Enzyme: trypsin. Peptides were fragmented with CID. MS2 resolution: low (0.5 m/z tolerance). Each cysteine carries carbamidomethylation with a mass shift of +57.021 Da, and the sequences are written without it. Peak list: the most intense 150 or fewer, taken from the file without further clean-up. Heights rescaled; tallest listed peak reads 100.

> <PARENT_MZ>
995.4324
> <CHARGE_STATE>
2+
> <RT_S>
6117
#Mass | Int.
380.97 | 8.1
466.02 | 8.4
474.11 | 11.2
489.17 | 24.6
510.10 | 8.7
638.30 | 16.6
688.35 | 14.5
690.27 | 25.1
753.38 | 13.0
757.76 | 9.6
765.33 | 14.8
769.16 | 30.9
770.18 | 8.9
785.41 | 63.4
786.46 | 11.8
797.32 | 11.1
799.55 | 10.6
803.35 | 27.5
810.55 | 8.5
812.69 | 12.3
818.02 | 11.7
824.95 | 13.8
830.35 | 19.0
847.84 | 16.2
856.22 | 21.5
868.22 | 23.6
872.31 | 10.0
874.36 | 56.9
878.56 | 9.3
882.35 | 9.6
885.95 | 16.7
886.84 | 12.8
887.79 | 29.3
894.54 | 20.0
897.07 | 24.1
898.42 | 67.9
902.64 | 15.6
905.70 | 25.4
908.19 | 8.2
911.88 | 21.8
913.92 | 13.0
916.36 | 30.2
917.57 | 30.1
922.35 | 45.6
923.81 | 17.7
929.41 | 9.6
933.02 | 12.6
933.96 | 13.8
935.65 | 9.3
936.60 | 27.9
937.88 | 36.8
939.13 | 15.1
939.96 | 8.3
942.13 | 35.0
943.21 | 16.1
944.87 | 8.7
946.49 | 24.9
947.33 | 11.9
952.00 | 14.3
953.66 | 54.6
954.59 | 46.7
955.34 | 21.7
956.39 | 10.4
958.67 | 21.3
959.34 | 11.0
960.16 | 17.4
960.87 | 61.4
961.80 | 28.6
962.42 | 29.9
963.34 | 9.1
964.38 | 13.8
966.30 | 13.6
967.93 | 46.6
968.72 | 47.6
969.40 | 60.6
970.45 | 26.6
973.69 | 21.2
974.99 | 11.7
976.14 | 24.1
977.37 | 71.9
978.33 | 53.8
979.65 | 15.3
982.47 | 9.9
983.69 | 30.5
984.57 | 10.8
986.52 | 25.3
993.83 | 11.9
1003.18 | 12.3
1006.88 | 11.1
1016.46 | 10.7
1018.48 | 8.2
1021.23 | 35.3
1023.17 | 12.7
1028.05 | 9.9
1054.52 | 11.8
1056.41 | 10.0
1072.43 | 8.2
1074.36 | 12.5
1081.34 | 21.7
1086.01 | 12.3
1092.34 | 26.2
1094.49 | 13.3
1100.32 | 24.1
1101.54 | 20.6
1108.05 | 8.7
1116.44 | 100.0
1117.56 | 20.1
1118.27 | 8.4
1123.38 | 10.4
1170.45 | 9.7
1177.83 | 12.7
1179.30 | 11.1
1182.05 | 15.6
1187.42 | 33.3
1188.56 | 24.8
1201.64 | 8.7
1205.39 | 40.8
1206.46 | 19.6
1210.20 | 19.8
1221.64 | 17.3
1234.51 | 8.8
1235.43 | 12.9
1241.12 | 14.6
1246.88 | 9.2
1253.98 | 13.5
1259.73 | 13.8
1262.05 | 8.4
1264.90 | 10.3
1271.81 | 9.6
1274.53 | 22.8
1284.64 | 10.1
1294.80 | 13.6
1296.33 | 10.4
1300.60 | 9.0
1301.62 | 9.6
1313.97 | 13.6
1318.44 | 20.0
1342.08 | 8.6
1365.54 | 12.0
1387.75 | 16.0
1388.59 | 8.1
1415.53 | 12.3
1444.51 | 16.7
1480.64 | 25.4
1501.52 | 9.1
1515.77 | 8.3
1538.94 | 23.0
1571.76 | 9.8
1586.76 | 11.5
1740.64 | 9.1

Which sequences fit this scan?
ADCLDDLAFAIM(+15.99)QEM(+15.99)SK (prob. 99%)

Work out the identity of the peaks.
  380.97 y3
  510.10 y4
  638.30 y5
  690.27 b6
  785.41 y6
  786.46 y6+i
  803.35 b7
  856.22 b8-H2O
  874.36 b8
  898.42 y7
  969.40 y8
  970.45 y8+i
  986.52 precursor-H2O²⁺
  1021.23 b9
  1074.36 b10-H2O
  1092.34 b10
  1116.44 y9
  1117.56 y9+i
  1187.42 y10
  1188.56 y10+i
  1205.39 b11
  1206.46 b11+i
  1300.60 y11
  1415.53 y12
  1480.64 b13